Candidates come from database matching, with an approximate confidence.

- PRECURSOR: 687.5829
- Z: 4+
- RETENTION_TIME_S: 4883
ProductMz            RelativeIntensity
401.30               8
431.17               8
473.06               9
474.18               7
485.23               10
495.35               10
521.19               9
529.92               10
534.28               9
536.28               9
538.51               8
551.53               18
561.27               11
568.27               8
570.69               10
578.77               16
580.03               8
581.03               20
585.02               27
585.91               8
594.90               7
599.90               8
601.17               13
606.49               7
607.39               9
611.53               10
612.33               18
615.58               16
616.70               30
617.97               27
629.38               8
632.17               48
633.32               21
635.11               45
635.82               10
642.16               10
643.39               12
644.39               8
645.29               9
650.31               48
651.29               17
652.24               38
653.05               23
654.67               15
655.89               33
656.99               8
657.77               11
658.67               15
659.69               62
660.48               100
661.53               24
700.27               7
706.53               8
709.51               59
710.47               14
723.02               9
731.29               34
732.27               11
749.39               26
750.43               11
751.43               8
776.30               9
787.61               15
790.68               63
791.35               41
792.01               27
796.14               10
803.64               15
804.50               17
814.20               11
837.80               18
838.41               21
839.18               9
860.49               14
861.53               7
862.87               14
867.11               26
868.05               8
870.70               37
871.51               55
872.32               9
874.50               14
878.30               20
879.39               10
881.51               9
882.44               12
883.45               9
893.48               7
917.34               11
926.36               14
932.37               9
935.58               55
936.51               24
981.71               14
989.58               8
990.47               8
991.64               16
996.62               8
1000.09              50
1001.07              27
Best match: VHTPSGAVEEC[Carbamidomethyl]YVSELDSDK[Label:13C(6)15N(2)]HTIR[Label:13C(6)15N(4)] (confidence 99%)
Mods: carbamidomethylation on C11, a heavy SILAC label on K20 and a heavy SILAC label on R24 | Molecular formula: C103[13C]12H181N27[15N]6O42S | Theoretical neutral mass: 2746.2987 Da | Precursor error: +1.4 ppm | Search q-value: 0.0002 | Source protein: Filamin-C (FLNC, Q14315) | Location: 2444-2467 | Organism: Homo sapiens | Order not shown by the fragments: V1-A7, E10-C11, V13-L16, S18-K20, H21-R24
What each peak is:
536.28  y4
874.50  y7
989.58  y8
709.51  y12²⁺
790.68  y13²⁺
935.58  y15²⁺
1000.09  y16²⁺
650.31  b7
749.39  b8
878.30  b9
651.29  b7 13C
750.43  b8 13C
879.39  b9 13C

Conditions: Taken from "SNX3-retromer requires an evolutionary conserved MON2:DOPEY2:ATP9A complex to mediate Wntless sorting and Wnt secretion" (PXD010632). The origin of the sample is Homo sapiens. Sample conditions: strain: RPE-1; material: cell lysate; extract: GFP nanotrap immunoprecipitation; silac channels: GFP (light), GFP-SNX3 (medium), GFP-SNX12 (heavy). The protein sample was treated with trypsin for digestion. Mass spectrometer LTQ Orbitrap Velos, fragmentation CID. Expect fragment mass errors of up to 0.5 m/z.